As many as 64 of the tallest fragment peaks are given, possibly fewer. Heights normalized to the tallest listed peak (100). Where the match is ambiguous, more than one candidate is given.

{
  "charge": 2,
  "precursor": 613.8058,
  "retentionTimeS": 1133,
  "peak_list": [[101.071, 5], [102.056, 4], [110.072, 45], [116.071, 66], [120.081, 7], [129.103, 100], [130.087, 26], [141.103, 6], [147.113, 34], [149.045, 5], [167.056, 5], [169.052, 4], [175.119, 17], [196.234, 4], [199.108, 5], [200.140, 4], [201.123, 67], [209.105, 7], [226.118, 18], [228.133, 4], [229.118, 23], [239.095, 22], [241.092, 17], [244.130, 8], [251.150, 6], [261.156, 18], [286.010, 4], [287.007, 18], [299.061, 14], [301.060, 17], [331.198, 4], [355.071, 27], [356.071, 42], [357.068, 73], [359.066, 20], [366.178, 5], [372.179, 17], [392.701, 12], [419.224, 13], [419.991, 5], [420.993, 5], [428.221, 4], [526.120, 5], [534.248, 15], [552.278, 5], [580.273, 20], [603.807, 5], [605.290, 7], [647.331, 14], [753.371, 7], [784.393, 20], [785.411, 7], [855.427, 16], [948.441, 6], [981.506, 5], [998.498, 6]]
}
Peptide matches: {"DLE[Methyl]AHIDSANK": "90%"}
Elemental formula: C51H83N15O20; Calculated mass: 1225.5939 Da; Error: +2.6 ppm; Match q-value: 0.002; Measured neutral mass: 1225.597 Da; Stretches of unproven order: D1-L2, S8-A9
Labelled peaks: imm. H (110.072), y1-H2O (129.103), y1-NH3 (130.087), y1 (147.113), a2 (201.123), b2 (229.118), y2-NH3 (244.130), y2 (261.156), int(HID) (366.178), b3 (372.179), y7++ (392.701), y4 (419.224), y8++ (428.221), y5 (534.248), a5 (552.278), b5 (580.273), parent-NH3++ (605.290), y6 (647.331), y7 (784.393), y8 (855.427), b9-H2O (948.441), y9 (998.498)

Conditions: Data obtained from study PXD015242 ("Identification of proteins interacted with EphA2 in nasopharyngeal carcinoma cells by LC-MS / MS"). Organism: Homo sapiens. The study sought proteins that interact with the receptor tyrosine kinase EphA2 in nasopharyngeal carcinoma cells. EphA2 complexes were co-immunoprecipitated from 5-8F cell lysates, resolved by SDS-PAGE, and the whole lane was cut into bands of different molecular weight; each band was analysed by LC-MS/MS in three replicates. Sample details: strain: 5-8F nasopharyngeal carcinoma cell line; material: cell lysate; health: nasopharyngeal carcinoma; extract: anti-EphA2 co-immunoprecipitate, SDS-PAGE in-gel tryptic digest. For digestion, trypsin was used. MS instrument: Q Exactive | fragmentation: HCD.